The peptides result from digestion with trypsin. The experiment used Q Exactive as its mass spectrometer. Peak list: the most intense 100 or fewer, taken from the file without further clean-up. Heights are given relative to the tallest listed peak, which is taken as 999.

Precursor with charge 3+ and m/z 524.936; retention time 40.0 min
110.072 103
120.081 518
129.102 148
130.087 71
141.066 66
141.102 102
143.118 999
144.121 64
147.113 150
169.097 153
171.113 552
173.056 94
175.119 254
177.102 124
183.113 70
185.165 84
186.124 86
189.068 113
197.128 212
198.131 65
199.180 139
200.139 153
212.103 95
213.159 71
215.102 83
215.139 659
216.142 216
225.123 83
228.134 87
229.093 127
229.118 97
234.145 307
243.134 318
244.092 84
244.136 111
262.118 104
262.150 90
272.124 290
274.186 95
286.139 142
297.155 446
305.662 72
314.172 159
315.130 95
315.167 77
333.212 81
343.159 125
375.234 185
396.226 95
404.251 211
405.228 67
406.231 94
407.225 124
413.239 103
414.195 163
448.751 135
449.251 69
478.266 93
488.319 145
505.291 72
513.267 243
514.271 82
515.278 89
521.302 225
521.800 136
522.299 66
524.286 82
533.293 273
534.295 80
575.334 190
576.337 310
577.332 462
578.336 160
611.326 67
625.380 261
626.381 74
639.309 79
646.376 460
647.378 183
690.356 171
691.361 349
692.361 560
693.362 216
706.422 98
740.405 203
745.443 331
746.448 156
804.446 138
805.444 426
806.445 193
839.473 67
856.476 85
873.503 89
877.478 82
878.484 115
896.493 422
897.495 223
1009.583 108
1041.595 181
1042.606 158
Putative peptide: MGFNNLGVDHLLSR (prob. 0.99)
Modifications: none; Elemental formula: C68H109N21O20S; Calculated monoisotopic mass: 1571.7878 Da; Backbone bonds with an ion: 10 of 13; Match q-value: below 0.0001
Assigned peaks: 110.072 [imm(H)], 120.081 [imm(F)], 175.119 [y1], 189.068 [b2], 262.150 [y2], 375.234 [y3], 448.751 [y8++], 449.251 [y8++ isotope], 488.319 [y4], 505.291 [y9++], 625.380 [y5], 626.381 [y5 isotope], 740.405 [y6], 839.473 [y7], 878.484 [y8-H2O], 896.493 [y8], 897.495 [y8 isotope], 1009.583 [y9]